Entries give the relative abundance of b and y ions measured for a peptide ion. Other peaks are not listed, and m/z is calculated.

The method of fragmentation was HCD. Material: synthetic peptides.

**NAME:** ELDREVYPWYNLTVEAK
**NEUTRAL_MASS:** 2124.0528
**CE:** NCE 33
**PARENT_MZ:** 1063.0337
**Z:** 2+
#mz | Int. | Ion
147.113 | 15.1 | y1
218.150 | 40.4 | y2
347.193 | 20.1 | y3
446.261 | 20.3 | y4
501.748 | 8.6 | b8^2
514.262 | 5.1 | b4
547.309 | 22.4 | y5
594.788 | 9.8 | b9^2
643.305 | 9.3 | b5
660.393 | 7.6 | y6
676.320 | 13.1 | b10^2
733.341 | 13.2 | b11^2
742.373 | 23.4 | b6
774.436 | 11.4 | y7
789.883 | 12.2 | b12^2
840.407 | 4.4 | b13^2
884.457 | 8.5 | y14^2
905.436 | 100.0 | b7
937.499 | 7.6 | y8
954.462 | 1.6 | b15^2
1002.489 | 4.0 | b8
1188.568 | 32.6 | b9
1220.631 | 18.4 | y10
1351.632 | 20.1 | b10
1383.694 | 4.8 | y11
1465.675 | 13.2 | b11
1578.759 | 5.7 | b12
1679.806 | 4.7 | b13
1907.917 | 1.9 | b15

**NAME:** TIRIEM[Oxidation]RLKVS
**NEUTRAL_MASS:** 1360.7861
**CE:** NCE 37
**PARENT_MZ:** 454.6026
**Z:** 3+
#mz | Int. | Ion
106.050 | 100.0 | y1
186.124 | 4.4 | b3^2
205.118 | 23.1 | y2
215.139 | 15.8 | b2
301.703 | 2.5 | y5^2
307.187 | 2.3 | b5^2
333.213 | 3.0 | y3
371.240 | 27.5 | b3
375.221 | 5.2 | y6^2
446.297 | 2.7 | y4
458.755 | 20.0 | b7^2
484.324 | 11.4 | b4
515.297 | 8.3 | b8^2
579.345 | 81.3 | b9^2
613.367 | 60.1 | b5
628.879 | 4.9 | b10^2
630.876 | 5.4 | y10^2

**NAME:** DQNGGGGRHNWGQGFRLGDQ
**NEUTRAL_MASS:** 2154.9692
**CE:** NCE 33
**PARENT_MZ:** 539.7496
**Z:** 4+
#mz | Int. | Ion
147.076 | 100.0 | y1
244.093 | 73.7 | b2
262.103 | 8.5 | y2
319.125 | 1.6 | y3
412.847 | 3.5 | b12^3
432.209 | 5.0 | y4
440.194 | 12.6 | b9^2
460.733 | 1.8 | y8^2
472.225 | 1.8 | y12^3
497.216 | 21.6 | b10^2
562.273 | 2.7 | y15^3
575.596 | 3.6 | b16^3
581.280 | 2.9 | y16^3
582.283 | 5.5 | y10^2
588.310 | 11.7 | y5
600.288 | 17.5 | y17^3
613.291 | 2.8 | b17^3
618.766 | 4.4 | b12^2
632.298 | 10.4 | b18^3
638.302 | 23.4 | y18^3
670.641 | 9.1 | b19^3
735.378 | 8.8 | y6
792.400 | 41.5 | y7
814.395 | 3.2 | y14^2
842.906 | 4.3 | y15^2
871.417 | 9.2 | y16^2
899.928 | 6.6 | y17^2
920.458 | 6.8 | y8
977.480 | 13.4 | y9

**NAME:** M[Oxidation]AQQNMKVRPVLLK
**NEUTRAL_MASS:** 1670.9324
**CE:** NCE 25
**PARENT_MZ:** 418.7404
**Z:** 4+
#mz | Int. | Ion
147.113 | 64.3 | y1
187.144 | 4.3 | y3^2
219.080 | 11.0 | b2
260.197 | 8.6 | y2
347.138 | 3.5 | b3
361.907 | 9.9 | y9^3
363.255 | 5.3 | y6^2
373.281 | 6.2 | y3
399.922 | 10.5 | y10^3
412.789 | 44.0 | y7^2
433.894 | 3.0 | b11^3
442.608 | 33.1 | y11^3
471.588 | 5.4 | b12^3
476.837 | 38.8 | y8^2
485.294 | 41.5 | y12^3
508.973 | 100.0 | y13^3
542.357 | 21.8 | y9^2
569.402 | 4.4 | y5
589.240 | 3.3 | b5
599.379 | 16.2 | y10^2
650.337 | 13.8 | b11^2
663.408 | 27.6 | y11^2
706.879 | 17.5 | b12^2
727.437 | 3.1 | y12^2

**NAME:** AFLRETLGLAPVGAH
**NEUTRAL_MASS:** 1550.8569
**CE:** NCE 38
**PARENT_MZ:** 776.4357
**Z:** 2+
#mz | Int. | Ion
156.077 | 100.0 | y1
219.113 | 4.2 | b2
227.114 | 15.2 | y2
284.135 | 25.0 | y3
332.197 | 1.0 | b3
383.204 | 3.8 | y4
416.240 | 0.2 | b7^2
444.751 | 1.2 | b8^2
480.257 | 15.6 | y5
488.298 | 3.6 | b4
501.293 | 1.1 | b9^2
536.811 | 0.7 | b10^2
551.294 | 2.9 | y6
585.338 | 0.6 | b11^2
617.341 | 1.1 | b5
664.378 | 0.2 | y7
667.383 | 0.3 | y13^2
718.388 | 1.6 | b6
721.399 | 0.9 | y8
831.472 | 1.3 | b7
834.483 | 0.3 | y9
888.494 | 10.9 | b8
935.531 | 0.3 | y10
1001.578 | 10.2 | b9
1072.615 | 17.4 | b10
1169.668 | 1.0 | b11
1268.736 | 1.6 | b12
1325.758 | 3.9 | b13
1333.759 | 0.2 | y13
1396.795 | 3.4 | b14

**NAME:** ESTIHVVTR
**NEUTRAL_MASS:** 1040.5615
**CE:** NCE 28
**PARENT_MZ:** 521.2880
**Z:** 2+
#mz | Int. | Ion
175.119 | 17.8 | y1
217.082 | 4.7 | b2
276.167 | 7.7 | y2
306.185 | 38.7 | y5^2
318.130 | 11.8 | b3
362.727 | 10.9 | y6^2
375.235 | 26.0 | y3
413.251 | 15.3 | y7^2
431.214 | 2.0 | b4
456.767 | 21.9 | y8^2
474.303 | 42.9 | y4
568.273 | 10.0 | b5
611.362 | 100.0 | y5
667.341 | 5.2 | b6
724.446 | 13.7 | y6
766.409 | 2.5 | b7
825.494 | 12.5 | y7
912.526 | 3.6 | y8

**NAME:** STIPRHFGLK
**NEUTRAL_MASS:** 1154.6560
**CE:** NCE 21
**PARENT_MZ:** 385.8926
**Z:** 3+
#mz | Int. | Ion
147.113 | 4.8 | y1
189.087 | 14.2 | b2
232.647 | 0.3 | y4^2
260.197 | 0.9 | y2
301.176 | 0.5 | y5^2
302.171 | 0.5 | b3
317.218 | 1.9 | y3
346.696 | 1.6 | b6^2
379.227 | 3.0 | y6^2
427.753 | 100.0 | y7^2
448.741 | 2.3 | b8^2
464.287 | 2.7 | y4
484.295 | 70.1 | y8^2
505.283 | 2.3 | b9^2
534.819 | 22.5 | y9^2
555.325 | 0.5 | b5
601.346 | 1.3 | y5
692.384 | 0.8 | b6
854.500 | 1.6 | y7

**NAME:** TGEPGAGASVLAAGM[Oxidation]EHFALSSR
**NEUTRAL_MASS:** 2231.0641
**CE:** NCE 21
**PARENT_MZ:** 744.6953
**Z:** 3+
#mz | Int. | Ion
159.076 | 10.2 | b2
175.119 | 0.3 | y1
288.119 | 27.2 | b3
349.183 | 1.0 | y3
385.172 | 1.7 | b4
409.219 | 0.4 | y7^2
442.193 | 1.4 | b5
513.230 | 10.8 | b6
533.304 | 0.7 | y5
570.252 | 1.8 | b7
575.769 | 2.3 | y10^2
611.288 | 3.0 | y11^2
641.289 | 3.2 | b8
646.806 | 5.3 | y12^2
680.373 | 1.6 | y6
703.348 | 7.7 | y13^2
728.321 | 1.2 | b9
752.882 | 5.1 | y14^2
796.398 | 14.3 | y15^2
817.432 | 0.6 | y7
827.389 | 0.9 | b10
831.917 | 8.2 | y16^2
860.428 | 34.0 | y17^2
885.909 | 0.5 | b19^2
895.946 | 6.4 | y18^2
924.457 | 12.9 | y19^2
940.473 | 0.9 | b11
972.983 | 100.0 | y20^2
1037.505 | 1.9 | y21^2
1066.016 | 0.9 | y22^2
1150.531 | 0.9 | y10
1221.568 | 0.5 | y11
1292.605 | 0.8 | y12

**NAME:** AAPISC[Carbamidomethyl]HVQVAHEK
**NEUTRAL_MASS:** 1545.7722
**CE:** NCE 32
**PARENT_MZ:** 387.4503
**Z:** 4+
#mz | Int. | Ion
143.081 | 48.6 | b2
147.113 | 43.6 | y1
207.111 | 13.6 | y3^2
240.134 | 16.0 | b3
276.155 | 28.0 | y2
369.174 | 7.7 | b7^2
398.861 | 17.2 | y10^3
413.214 | 38.1 | y3
474.257 | 42.1 | y8^2
484.251 | 39.5 | y4
554.272 | 21.7 | y9^2
583.320 | 36.1 | y5
597.788 | 100.0 | y10^2
654.330 | 22.9 | y11^2
711.378 | 30.8 | y6
810.447 | 24.0 | y7
947.506 | 11.2 | y8

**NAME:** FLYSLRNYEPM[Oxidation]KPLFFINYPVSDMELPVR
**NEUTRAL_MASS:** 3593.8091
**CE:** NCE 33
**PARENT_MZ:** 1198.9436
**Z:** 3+
#mz | Int. | Ion
175.119 | 20.9 | y1
261.160 | 12.9 | b2
371.240 | 23.3 | y3
484.324 | 17.6 | y4
613.367 | 6.4 | y5
744.407 | 14.2 | y6
780.440 | 7.3 | b6
894.483 | 10.7 | b7
946.466 | 12.5 | y8
1045.535 | 5.9 | y9
1057.547 | 17.9 | b8
1142.587 | 80.0 | y10
1186.589 | 100.0 | b9
1305.651 | 17.5 | y11
1419.694 | 28.1 | y12
1430.677 | 9.8 | b11
1532.778 | 14.8 | y13
1542.788 | 13.1 | y25^2
1679.846 | 9.8 | y14

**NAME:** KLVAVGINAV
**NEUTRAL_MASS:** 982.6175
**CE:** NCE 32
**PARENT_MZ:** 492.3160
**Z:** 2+
#mz | Int. | Ion
118.086 | 68.4 | y1
189.123 | 62.1 | y2
242.186 | 10.4 | b2
284.694 | 3.9 | b6^2
303.166 | 18.1 | y3
341.255 | 39.7 | b3
412.292 | 44.8 | b4
416.250 | 1.5 | y4
433.777 | 15.9 | b9^2
473.272 | 3.0 | y5
511.360 | 80.4 | b5
568.382 | 100.0 | b6
572.340 | 2.3 | y6
643.377 | 1.0 | y7
681.466 | 68.8 | b7
795.509 | 67.4 | b8
866.546 | 23.2 | b9

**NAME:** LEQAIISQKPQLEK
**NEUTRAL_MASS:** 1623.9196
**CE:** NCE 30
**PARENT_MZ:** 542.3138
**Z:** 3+
#mz | Int. | Ion
147.113 | 27.3 | y1
243.134 | 87.8 | b2
276.155 | 9.3 | y2
371.193 | 17.2 | b3
371.727 | 2.8 | y6^2
389.239 | 8.2 | y3
442.230 | 20.8 | b4
479.272 | 50.7 | y8^2
535.814 | 63.7 | y9^2
555.314 | 8.5 | b5
592.356 | 48.3 | y10^2
614.351 | 59.9 | y5
618.851 | 3.0 | b11^2
627.874 | 84.2 | y11^2
691.904 | 100.0 | y12^2
742.446 | 17.2 | y6
756.425 | 58.3 | y13^2
870.504 | 9.5 | y7
957.536 | 48.0 | y8
1070.620 | 33.0 | y9
1183.704 | 8.8 | y10
1254.742 | 3.3 | y11

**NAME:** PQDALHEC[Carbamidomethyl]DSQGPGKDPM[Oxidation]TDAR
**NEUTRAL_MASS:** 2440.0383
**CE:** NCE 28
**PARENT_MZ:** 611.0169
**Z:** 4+
#mz | Int. | Ion
175.119 | 5.1 | y1
226.119 | 30.9 | b2
246.156 | 100.0 | y2
331.666 | 28.8 | b6^2
341.146 | 10.5 | b3
353.663 | 44.7 | y6^2
396.188 | 20.8 | b7^2
411.177 | 10.6 | y7^2
412.183 | 9.7 | b4
430.203 | 6.2 | y12^3
525.267 | 12.0 | b5
533.717 | 25.3 | b9^2
552.261 | 27.8 | y10^2
579.250 | 75.0 | b16^3
580.772 | 45.8 | y11^2
593.914 | 5.8 | y16^3
639.600 | 10.4 | y17^3
641.262 | 16.6 | b11^2
662.326 | 14.5 | b6
669.773 | 16.4 | b12^2
688.317 | 20.8 | y13^2
700.974 | 9.8 | y19^3
706.319 | 57.8 | y6
732.637 | 50.0 | b20^3
739.316 | 83.4 | y20^3
745.831 | 14.7 | y14^2
746.810 | 7.5 | b14^2
782.002 | 44.9 | y21^3
810.857 | 8.3 | b15^2
821.346 | 19.9 | y7
825.846 | 20.3 | y15^2
868.371 | 24.4 | b16^2
890.367 | 18.0 | y16^2
1066.426 | 6.4 | b9

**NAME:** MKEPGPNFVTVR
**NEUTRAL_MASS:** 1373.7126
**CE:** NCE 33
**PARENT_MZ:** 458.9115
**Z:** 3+
#mz | Int. | Ion
175.119 | 24.1 | y1
188.121 | 1.1 | y3^2
237.655 | 1.9 | y4^2
260.143 | 6.7 | b2
272.133 | 0.7 | b5^2
274.187 | 8.2 | y2
320.660 | 2.5 | b6^2
375.235 | 100.0 | y3
377.681 | 2.1 | b7^2
389.185 | 11.3 | b3
416.737 | 8.8 | y7^2
445.248 | 2.0 | y8^2
451.215 | 2.7 | b8^2
474.303 | 55.1 | y4
486.238 | 1.5 | b4
493.775 | 19.1 | y9^2
543.260 | 11.7 | b5
551.273 | 0.3 | b10^2
621.372 | 34.2 | y5
735.415 | 16.3 | y6
754.355 | 8.1 | b7
832.468 | 3.7 | y7
889.489 | 5.5 | y8
901.424 | 3.5 | b8
986.542 | 8.4 | y9
1115.584 | 1.0 | y10